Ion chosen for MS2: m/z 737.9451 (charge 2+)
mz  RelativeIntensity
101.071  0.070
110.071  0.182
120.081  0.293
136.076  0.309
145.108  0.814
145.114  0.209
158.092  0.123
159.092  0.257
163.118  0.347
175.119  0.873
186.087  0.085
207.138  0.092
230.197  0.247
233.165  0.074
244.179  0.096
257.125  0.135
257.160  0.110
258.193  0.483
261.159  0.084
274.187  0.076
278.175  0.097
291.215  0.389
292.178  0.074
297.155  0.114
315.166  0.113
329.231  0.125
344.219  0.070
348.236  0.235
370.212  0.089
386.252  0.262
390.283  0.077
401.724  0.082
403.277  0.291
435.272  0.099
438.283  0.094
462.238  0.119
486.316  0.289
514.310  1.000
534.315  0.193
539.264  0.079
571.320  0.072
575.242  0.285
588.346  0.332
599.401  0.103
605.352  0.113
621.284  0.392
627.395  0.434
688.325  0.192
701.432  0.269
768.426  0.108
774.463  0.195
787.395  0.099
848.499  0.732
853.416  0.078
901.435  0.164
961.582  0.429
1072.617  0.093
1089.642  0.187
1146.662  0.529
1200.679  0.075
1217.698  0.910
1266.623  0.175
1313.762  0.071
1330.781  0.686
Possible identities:
- (itraq4)-LAGQIFLGGSIVR	firm
Mods: an iTRAQ 4-plex tag on the N-terminus | Mass error: -2.2 ppm | Species: Mus musculus | Neutral mass: 1473.876 Da
Peaks accounted for: y1+ = 175.119 | y2+ = 274.187 | y6+ = 588.346 | y7+ = 701.432 | y8+ = 848.499 | y9+ = 961.582 | y10+ = 1089.642 | y11+ = 1146.662 | y12+ = 1217.698 | b1+ = 258.193 | b2+ = 329.231 | b3+ = 386.252 | b4+ = 514.310 | b5+ = 627.395 | b6+ = 774.463 | y1-NH3+ = 158.092 | y2-NH3+ = 257.160 | y6-NH3+ = 571.320 | y10-NH3+ = 1072.617 | y12-NH3+ = 1200.679 | a1+ = 230.197 | a4+ = 486.316 | a5+ = 599.401 | int. GQ = 186.087 | int. IF-CO = 233.165 | int. AGQ = 257.125 | int. IF = 261.159 | int. LGGS = 315.166 | immonium Q = 101.071 | immonium F = 120.081 | tag ion = 145.108

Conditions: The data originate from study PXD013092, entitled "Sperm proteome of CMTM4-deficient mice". The sample derives from Mus musculus. Conditions of this sample: material: sperm; itraq mix: Cmtm4 knockout and wild type. Cleaved with trypsin. Instrument of acquisition: Q Exactive.